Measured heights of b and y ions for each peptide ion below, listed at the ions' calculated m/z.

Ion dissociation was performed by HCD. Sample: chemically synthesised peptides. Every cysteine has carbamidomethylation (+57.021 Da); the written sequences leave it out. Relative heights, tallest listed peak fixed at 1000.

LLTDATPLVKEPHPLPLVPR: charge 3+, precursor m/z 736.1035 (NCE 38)
{175.119, 212} y1
{227.175, 399} b2
{272.172, 238} y2
{291.192, 81} y5(2+)
{328.223, 64} b3
{371.240, 77} y3
{443.250, 30} b4
{464.790, 43} y8(2+)
{484.324, 26} y4
{513.316, 72} y9(2+)
{514.287, 37} b5
{581.377, 571} y5
{615.335, 25} b6
{641.885, 99} y11(2+)
{691.419, 60} y12(2+)
{694.461, 50} y6
{747.961, 36} y13(2+)
{791.514, 970} y7
{796.488, 205} y14(2+)
{847.012, 38} y15(2+)
{882.530, 25} y16(2+)
{928.573, 89} y8
{990.568, 33} y18(2+)
{1025.625, 1000} y9
{1154.668, 213} y10
{1282.763, 213} y11
{1381.831, 82} y12
{1494.916, 28} y13
{1591.968, 83} y14

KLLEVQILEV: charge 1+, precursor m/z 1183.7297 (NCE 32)
{242.186, 74} b2
{355.270, 118} b3
{484.313, 198} b4
{583.381, 575} b5
{601.356, 50} y5
{711.440, 627} b6
{824.524, 1000} b7
{937.608, 615} b8
{1066.651, 429} b9

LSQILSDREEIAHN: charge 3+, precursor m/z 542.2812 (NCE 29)
{133.061, 42} y1
{201.123, 209} b2
{270.120, 239} y2
{329.182, 179} b3
{341.157, 118} y3
{434.717, 46} y7(2+)
{442.266, 67} b4
{454.241, 47} y4
{492.231, 63} y8(2+)
{535.747, 400} y9(2+)
{583.283, 73} y5
{592.289, 813} y10(2+)
{648.831, 750} y11(2+)
{712.326, 19} y6
{712.860, 477} y12(2+)
{756.376, 1000} y13(2+)
{1070.486, 32} y9
{1171.595, 33} b10
{1183.570, 22} y10

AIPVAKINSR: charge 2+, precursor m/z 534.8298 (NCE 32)
{175.119, 7} y1
{185.128, 35} b2
{262.151, 2} y2
{282.181, 8} b3
{309.190, 6} y5(2+)
{344.709, 37} y6(2+)
{376.194, 21} y3
{381.250, 2} b4
{394.243, 39} y7(2+)
{442.769, 1000} y8(2+)
{489.278, 60} y4
{499.311, 13} y9(2+)
{617.373, 60} y5
{688.410, 232} y6
{787.478, 55} y7
{884.531, 234} y8

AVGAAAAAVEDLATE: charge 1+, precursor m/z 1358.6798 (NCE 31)
{171.113, 37} b2
{228.134, 48} b3
{249.108, 20} y2
{299.171, 123} b4
{370.208, 227} b5
{441.246, 505} b6
{512.283, 1000} b7
{583.320, 875} b8
{682.388, 300} b9
{811.431, 125} b10
{926.458, 245} b11
{1039.542, 75} b12
{1110.579, 27} b13

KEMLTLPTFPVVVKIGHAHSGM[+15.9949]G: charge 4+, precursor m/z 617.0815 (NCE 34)
{223.075, 99} y2
{258.145, 114} b2
{280.096, 33} y3
{288.116, 34} y6(2+)
{367.128, 99} y4
{389.185, 92} b3
{468.919, 394} y14(3+)
{502.269, 159} b4
{504.187, 147} y5
{505.745, 99} y10(2+)
{555.280, 152} y11(2+)
{566.341, 26} b15(3+)
{575.224, 102} y6
{583.975, 104} y17(3+)
{603.317, 436} b5
{604.814, 372} y12(2+)
{654.348, 196} y13(2+)
{655.352, 45} y19(3+)
{702.874, 1000} y14(2+)
{712.283, 97} y7
{716.401, 781} b6
{729.410, 52} b20(3+)
{769.305, 321} y8
{776.409, 222} y15(2+)
{813.454, 36} b7
{826.932, 106} y16(2+)
{875.459, 181} y17(2+)
{882.389, 225} y9
{914.502, 235} b8
{1010.484, 183} y10
{1061.570, 72} b9
{1109.552, 138} y11
{1208.620, 76} y12

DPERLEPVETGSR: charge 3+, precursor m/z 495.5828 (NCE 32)
{175.119, 238} y1
{213.087, 81} b2
{319.172, 182} y3
{342.130, 66} b3
{370.682, 257} b6(2+)
{373.196, 284} y7(2+)
{419.209, 309} b7(2+)
{420.220, 537} y4
{468.743, 63} b8(2+)
{498.231, 110} b4
{533.264, 61} b9(2+)
{549.263, 1000} y5
{611.315, 134} b5
{636.831, 95} y11(2+)
{648.331, 215} y6
{685.357, 56} y12(2+)
{740.357, 654} b6
{745.384, 365} y7
{936.479, 58} b8

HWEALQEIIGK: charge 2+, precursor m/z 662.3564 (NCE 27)
{147.113, 102} y1
{204.134, 565} y2
{317.218, 385} y3
{324.146, 851} b2
{383.188, 39} b6(2+)
{430.302, 133} y4
{447.709, 174} b7(2+)
{453.188, 129} b3
{504.251, 72} b8(2+)
{524.225, 101} b4
{559.345, 75} y5
{560.793, 20} b9(2+)
{589.304, 7} b10(2+)
{593.827, 131} y10(2+)
{637.309, 158} b5
{687.404, 114} y6
{765.368, 127} b6
{800.488, 100} y7
{871.525, 304} y8
{894.410, 437} b7
{1000.567, 1000} y9
{1007.495, 479} b8
{1120.579, 317} b9
{1177.600, 67} b10
{1186.647, 604} y10

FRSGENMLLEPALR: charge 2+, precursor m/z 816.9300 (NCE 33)
{175.119, 507} y1
{288.203, 35} y2
{304.177, 141} b2
{391.209, 25} b3
{411.682, 18} b7(2+)
{456.293, 1000} y4
{468.224, 46} b8(2+)
{524.766, 16} b9(2+)
{577.273, 131} b5
{585.336, 128} y5
{589.287, 14} b10(2+)
{637.814, 13} b11(2+)
{691.316, 60} b6
{698.420, 170} y6
{743.396, 63} y13(2+)
{811.504, 150} y7
{822.356, 88} b7
{935.440, 117} b8
{942.544, 95} y8
{1048.524, 132} b9
{1056.587, 135} y9
{1177.567, 622} b10
{1185.630, 19} y10
{1242.651, 68} y11
{1329.683, 271} y12
{1345.657, 69} b12
{1458.741, 109} b13

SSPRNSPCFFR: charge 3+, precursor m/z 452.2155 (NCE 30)
{175.071, 115} b2
{175.119, 70} y1
{271.638, 8} b5(2+)
{322.187, 58} y2
{363.673, 97} y5(2+)
{363.680, 97} b7(2+)
{469.256, 148} y3
{542.261, 47} y8(2+)
{542.268, 47} b5
{590.788, 1000} y9(2+)
{629.286, 177} y4
{629.300, 177} b6
{634.304, 68} y10(2+)
{726.339, 92} y5
{813.371, 8} y6
{927.414, 29} y7

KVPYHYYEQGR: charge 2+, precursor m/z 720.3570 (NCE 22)
{228.171, 48} b2
{360.199, 18} y3
{476.717, 31} y7(2+)
{488.287, 10} b4
{489.242, 8} y4
{558.249, 7} y8(2+)
{606.775, 1000} y9(2+)
{625.346, 16} b5
{652.305, 15} y5
{656.309, 153} y10(2+)
{815.368, 37} y6
{952.427, 29} y7
{1080.515, 9} b8
{1115.490, 12} y8
{1212.543, 158} y9

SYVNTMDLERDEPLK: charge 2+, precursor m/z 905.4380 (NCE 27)
{147.113, 308} y1
{251.103, 599} b2
{260.197, 19} y2
{350.171, 200} b3
{357.250, 1000} y3
{464.214, 100} b4
{486.292, 470} y4
{565.262, 139} b5
{601.319, 36} y5
{673.835, 108} y11(2+)
{696.302, 27} b6
{727.317, 106} b12(2+)
{730.856, 518} y12(2+)
{757.420, 255} y6
{775.843, 86} b13(2+)
{780.390, 733} y13(2+)
{811.329, 142} b7
{832.385, 32} b14(2+)
{861.922, 109} y14(2+)
{886.463, 166} y7
{999.547, 467} y8
{1114.574, 357} y9
{1209.557, 41} b10
{1245.614, 304} y10
{1324.584, 475} b11
{1346.662, 184} y11
{1453.626, 556} b12
{1460.705, 315} y12
{1559.773, 40} y13
{1663.763, 87} b14